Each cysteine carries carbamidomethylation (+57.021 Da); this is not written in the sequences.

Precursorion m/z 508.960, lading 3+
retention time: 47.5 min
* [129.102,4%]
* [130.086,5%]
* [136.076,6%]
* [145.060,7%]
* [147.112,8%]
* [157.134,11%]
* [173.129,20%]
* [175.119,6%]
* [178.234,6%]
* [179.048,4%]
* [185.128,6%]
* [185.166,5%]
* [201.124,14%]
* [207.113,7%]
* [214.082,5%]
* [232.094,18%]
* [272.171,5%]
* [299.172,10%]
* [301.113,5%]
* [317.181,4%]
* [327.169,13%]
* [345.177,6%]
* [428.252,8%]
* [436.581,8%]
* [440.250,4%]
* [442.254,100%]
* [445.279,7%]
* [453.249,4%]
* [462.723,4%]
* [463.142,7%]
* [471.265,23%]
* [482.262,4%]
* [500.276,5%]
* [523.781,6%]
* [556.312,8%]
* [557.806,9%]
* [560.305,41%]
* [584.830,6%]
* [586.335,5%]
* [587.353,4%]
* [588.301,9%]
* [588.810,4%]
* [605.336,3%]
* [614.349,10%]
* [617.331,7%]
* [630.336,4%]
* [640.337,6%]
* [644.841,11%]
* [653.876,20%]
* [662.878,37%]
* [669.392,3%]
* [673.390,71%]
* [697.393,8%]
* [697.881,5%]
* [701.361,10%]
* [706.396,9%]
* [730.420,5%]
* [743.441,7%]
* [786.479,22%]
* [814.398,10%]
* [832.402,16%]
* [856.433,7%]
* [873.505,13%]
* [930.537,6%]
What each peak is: a2 = 173.13, y1 = 175.12, b2 = 201.12, y11^3 = 442.25, y12^3 = 471.27, y9^2 = 557.81, y10-18^2 = 605.34, y10^2 = 614.35, y11-18^2 = 653.88, y11^2 = 662.88, y5 = 673.39, y12-18^2 = 697.39, y12-17^2 = 697.88, y12^2 = 706.40, y6 = 786.48
Interpretation: LSPLAQELRDRAR - 99%
Chemical formula: C64H113N23O20
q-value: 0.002
Source protein: Apolipoprotein A-I (APOA1, P15497)
Location: 164-176
Organism: Bos taurus
Stretches of unproven order: A5-E7, R9-A12

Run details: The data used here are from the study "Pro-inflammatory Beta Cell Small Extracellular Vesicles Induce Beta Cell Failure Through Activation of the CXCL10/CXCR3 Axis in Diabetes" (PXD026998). The specimen is from Mus musculus. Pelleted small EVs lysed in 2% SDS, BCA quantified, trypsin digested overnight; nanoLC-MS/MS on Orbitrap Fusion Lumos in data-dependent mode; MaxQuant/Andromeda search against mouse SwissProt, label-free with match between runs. Sample conditions: strain: MIN6; material: small extracellular vesicles from beta cells; treatment: pro-inflammatory cytokines. The proteins were cleaved with trypsin. Instrument used: Orbitrap Fusion Lumos. Fragmentation used: HCD.